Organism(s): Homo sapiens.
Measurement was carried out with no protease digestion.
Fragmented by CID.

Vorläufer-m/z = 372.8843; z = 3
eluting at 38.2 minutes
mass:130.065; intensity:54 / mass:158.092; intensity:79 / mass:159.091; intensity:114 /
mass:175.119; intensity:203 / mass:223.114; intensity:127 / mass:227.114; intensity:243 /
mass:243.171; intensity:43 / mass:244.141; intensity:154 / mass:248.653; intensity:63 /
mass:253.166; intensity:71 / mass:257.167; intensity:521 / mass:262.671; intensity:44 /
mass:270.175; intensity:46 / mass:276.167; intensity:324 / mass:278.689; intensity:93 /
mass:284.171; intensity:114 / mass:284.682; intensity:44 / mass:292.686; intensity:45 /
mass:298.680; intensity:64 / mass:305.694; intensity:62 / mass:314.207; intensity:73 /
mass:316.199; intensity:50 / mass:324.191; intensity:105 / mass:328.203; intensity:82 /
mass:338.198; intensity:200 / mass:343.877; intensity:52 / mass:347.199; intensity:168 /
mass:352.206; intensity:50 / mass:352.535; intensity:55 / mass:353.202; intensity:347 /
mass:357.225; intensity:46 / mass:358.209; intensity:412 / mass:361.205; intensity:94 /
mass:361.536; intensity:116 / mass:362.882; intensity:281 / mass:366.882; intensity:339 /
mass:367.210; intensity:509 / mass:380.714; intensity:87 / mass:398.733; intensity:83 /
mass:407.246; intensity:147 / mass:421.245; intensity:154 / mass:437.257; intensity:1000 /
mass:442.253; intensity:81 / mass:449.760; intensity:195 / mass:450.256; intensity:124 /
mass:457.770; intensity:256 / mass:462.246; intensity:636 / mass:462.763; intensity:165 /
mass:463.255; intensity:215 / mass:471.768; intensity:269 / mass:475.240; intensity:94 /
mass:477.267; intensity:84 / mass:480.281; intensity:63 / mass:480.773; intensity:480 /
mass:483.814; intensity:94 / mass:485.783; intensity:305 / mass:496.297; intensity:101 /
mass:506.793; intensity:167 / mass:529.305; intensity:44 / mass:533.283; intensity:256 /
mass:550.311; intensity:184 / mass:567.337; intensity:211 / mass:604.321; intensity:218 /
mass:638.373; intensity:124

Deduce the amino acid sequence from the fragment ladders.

The precursor has m/z 372.8843 and charge 3+, which gives a neutral mass of 1115.631 Da.

y ladder (C-terminus first), start = water + proton (19.018):
y1 175.119: +156.101 = R
y2 276.167: +101.048 = T
y3 462.246: +186.079 = W
y4 533.283: +71.037 = A
y5 604.321: +71.038 = A
Taking the last y ion from MH+ leaves 512.32 = a gap, not read here

Beginning at a proton (1.007), read the b ions from the N-terminus:
b2 244.141: +243.134 = tentatively D + K, or R + S, order unknown
b3 357.225: +113.084 = L/I

Between the cleavages of b 357.225 and y 604.321, by the precursor mass: 156.10 = R

Together the steps give [243.134 Da]LRAAWTR, with each open stretch written as its mass. L stands for leucine or isoleucine, which have the same mass.

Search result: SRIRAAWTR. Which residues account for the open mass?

243.134 = SR (calculated 243.133)
The whole peptide comes to 1115.631 Da, against 1115.631 measured.

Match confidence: very strong, 99%
What each peak is: 158.09 (y1-NH3); 159.09 (imm. W); 175.12 (y1); 223.11 (y3-NH3 2+); 227.11 (b2-NH3); 244.14 (b2); 248.65 (b4-NH3 2+); 257.17 (b4 2+); 276.17 (y2); 284.17 (b5-NH3 2+); 292.69 (b5 2+); 328.20 (b6 2+); 343.88 (y8 3+); 357.23 (b3); 366.88 (parent-H2O 3+); 367.21 (parent-NH3 3+); 380.71 (y6 2+); 421.25 (b7 2+); 437.26 (y7 2+); 462.25 (y3); 462.76 (b8-H2O 2+); 463.26 (b8-NH3 2+); 471.77 (b8 2+); 496.30 (b4-NH3); 506.79 (y8-NH3 2+); 533.28 (y4); 567.34 (b5-NH3); 604.32 (y5); 638.37 (b6-NH3)